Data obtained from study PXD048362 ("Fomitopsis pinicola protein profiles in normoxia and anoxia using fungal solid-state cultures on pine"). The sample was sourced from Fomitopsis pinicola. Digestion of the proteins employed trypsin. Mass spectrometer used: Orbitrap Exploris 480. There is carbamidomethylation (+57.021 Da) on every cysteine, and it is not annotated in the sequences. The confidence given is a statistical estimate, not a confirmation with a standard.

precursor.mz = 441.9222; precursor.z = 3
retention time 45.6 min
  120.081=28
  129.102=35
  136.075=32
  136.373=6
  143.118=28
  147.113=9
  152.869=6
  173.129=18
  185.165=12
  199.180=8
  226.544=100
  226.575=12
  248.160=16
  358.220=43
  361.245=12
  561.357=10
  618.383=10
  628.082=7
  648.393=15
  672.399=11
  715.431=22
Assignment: YKLEAASSLLTK - 90%
Elemental formula: C60H102N14O19; Theoretical neutral mass: 1322.7446 Da; Mass error: +0.2 ppm; Backbone bonds with an ion: 5 of 11
Assigned peaks:
129.10,y1-H2O
136.08,immonium Y
248.16,y2
648.39,y6
361.25,y3
561.36,y5
147.11,y1